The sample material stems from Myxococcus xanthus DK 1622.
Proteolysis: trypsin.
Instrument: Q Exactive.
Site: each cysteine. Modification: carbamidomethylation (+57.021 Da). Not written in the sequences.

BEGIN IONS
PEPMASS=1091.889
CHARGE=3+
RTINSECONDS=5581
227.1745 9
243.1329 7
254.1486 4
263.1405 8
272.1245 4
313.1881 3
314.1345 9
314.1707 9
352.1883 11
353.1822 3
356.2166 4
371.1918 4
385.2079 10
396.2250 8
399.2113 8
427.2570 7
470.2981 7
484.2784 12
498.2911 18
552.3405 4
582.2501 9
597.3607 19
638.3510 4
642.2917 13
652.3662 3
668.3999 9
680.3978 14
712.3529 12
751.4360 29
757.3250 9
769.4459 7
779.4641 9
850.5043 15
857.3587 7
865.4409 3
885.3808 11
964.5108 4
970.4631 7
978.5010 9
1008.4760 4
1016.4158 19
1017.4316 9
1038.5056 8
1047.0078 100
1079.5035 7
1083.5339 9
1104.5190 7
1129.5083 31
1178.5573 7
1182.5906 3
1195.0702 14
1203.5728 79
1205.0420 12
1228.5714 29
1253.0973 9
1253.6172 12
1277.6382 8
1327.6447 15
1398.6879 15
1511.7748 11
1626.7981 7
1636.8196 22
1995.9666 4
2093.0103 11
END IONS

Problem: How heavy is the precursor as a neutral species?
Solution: M = (m/z − 1.00728) × 3 = 3272.645 Da.

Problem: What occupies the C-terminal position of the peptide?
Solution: The residue is arginine (R).

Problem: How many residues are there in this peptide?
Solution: Length: 31 residues.

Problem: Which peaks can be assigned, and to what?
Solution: 399.2113 y3; 642.2917 y5; 757.3250 y6; 885.3808 y7; 1016.4158 y8; 1129.5083 y9; 1228.5714 y10; 1327.6447 y11; 1398.6879 y12; 1511.7748 y13; 1626.7981 y14; 1995.9666 y18; 2093.0103 y19; 1047.0078 y19^2+; 1104.5190 y20^2+; 1203.5728 y22^2+; 1253.0973 y23^2+; 227.1745 b2; 356.2166 b3; 427.2570 b4; 498.2911 b5; 597.3607 b6; 668.3999 b7; 769.4459 b8; 1038.5056 y19-NH3^2+; 1195.0702 y22-NH3^2+; 751.4360 b8-H2O; 850.5043 b9-H2O; 470.2981 a5; 243.1329 LE internal; 272.1245 EAA internal; 313.1881 AAVA internal; 314.1345 PTD internal; 314.1707 LEA internal; 353.1822 PGPT internal; 371.1918 EAAV internal; 385.2079 LEAA internal; 582.2501 PGPTND internal

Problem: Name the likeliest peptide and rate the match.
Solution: LLEAAVATVPTDPGPTNDLAVVLMQDNEHSR (99%)

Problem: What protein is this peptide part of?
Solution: Tetratricopeptide repeat protein (MXAN_6747, Q1CXK9), residues 297 to 327.

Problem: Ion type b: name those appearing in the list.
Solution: b2, b3, b4, b5, b6, b7 and b8.

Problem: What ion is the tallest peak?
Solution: The signal at m/z 1047.0078 is annotated y19^2+: the last 19 residues (PGPTNDLAVVLMQDNEHSR), charge 2+.

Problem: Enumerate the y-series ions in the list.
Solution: y3, y5, y6, y7, y8, y9, y10, y11, y12, y13, y14, y18, y19, y20, y22 and y23.